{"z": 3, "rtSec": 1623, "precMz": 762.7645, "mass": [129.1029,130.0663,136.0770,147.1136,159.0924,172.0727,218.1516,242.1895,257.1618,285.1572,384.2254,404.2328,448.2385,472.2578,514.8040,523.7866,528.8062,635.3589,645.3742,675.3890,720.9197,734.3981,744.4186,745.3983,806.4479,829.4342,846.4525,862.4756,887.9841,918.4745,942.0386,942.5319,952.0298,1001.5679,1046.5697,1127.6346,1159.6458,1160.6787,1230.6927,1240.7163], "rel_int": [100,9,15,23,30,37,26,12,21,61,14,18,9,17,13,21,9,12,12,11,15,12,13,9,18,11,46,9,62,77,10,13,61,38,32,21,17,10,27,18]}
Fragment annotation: y1-H2O (129.1029) | y9 (918.4745) | y17++ (887.9841) | b3 (285.1572) | y18++ (952.0298) | b8 (846.4525) | y19++ (1001.5679) | b2 (172.0727) | y10 (1046.5697) | imm. W (159.0924) | y12 (1230.6927) | y2 (218.1516) | y1 (147.1136) | b11 (1127.6346) | a3 (257.1618) | y10++ (523.7866) | y3 (404.2328) | y16++ (806.4479) | b12 (1240.7163) | b9++ (472.2578) | y11 (1159.6458) | imm. Y (136.0770) | y14++ (720.9197) | b4 (384.2254) | b19++ M+1 (942.5319) | y6 (645.3742) | LK internal (242.1895) | b8-NH3 (829.4342) | b6 (675.3890) | b19++ (942.0386) | b17-NH3++ (862.4756) | b10++ (528.8062)
Rank 1: GNIVKYGNPLALKGSEVAAWAK
Est. probability: 99%
Theoretical neutral mass: 2285.2532 Da; Mass error: +8.1 ppm; Share of listed intensity explained: 91%; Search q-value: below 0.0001; Species: Acididesulfobacillus acetoxydans; Measured neutral mass: 2285.272 Da

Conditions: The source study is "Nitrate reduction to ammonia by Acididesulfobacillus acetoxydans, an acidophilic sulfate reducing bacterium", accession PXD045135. In terms of species, the sample is from Acididesulfobacillus acetoxydans. Sample details: strain: DSM 29876; material: cells; medium: anoxic basal medium with glycerol and yeast extract; time: mid-exponential phase; treatment: sulfate as electron acceptor (20 mM sulfate). Proteolysis: trypsin. Instrument used: Orbitrap Exploris 480. Fragmentation used: HCD.